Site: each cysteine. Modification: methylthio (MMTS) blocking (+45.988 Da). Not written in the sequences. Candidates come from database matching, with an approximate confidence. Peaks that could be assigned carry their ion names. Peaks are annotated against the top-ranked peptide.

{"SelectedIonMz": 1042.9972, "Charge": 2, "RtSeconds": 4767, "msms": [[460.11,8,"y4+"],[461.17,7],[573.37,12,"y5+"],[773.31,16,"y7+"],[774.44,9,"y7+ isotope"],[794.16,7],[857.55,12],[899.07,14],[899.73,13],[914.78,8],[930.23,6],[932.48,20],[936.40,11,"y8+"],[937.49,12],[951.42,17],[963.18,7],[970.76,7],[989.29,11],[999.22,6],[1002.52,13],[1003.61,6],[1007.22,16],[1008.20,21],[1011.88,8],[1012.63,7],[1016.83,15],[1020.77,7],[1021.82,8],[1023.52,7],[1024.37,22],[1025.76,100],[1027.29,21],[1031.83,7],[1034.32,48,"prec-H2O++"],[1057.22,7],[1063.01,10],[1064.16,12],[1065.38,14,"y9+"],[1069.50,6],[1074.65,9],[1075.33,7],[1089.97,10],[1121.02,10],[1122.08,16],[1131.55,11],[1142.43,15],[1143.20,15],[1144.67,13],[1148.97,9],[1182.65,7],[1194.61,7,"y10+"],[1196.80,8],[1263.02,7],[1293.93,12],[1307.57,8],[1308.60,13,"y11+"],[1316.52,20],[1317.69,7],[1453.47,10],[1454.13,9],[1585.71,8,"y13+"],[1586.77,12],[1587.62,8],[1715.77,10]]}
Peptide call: QEIECQNQ(deam)EYSLLLSIK
Conf.: very likely, 85%
Alternatives: QEIECQN(deam)QEYSLLLSIK, long shot, 5%
The doubt is over which residue is modified.
Cleavages seen: 8 of 16 | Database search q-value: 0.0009 | Protein: Keratin, type I cytoskeletal 9 (KRT9, P35527) | Protein positions: 428-444 | Stretches of unproven order: Q1-E4, C5-Q6, S11-L12, L14-K17

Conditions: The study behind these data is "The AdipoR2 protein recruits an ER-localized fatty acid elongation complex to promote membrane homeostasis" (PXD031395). Species listed for the study: Caenorhabditis elegans and Homo sapiens. Conditions of this sample: material: whole worms; extract: anti-HA immunoprecipitate; method: Orbitrap Fusion, CID ion trap. Digestion of the proteins employed trypsin. For these spectra the fragmentation method was CID. Low-resolution MS/MS; allow 0.5 m/z on fragment masses.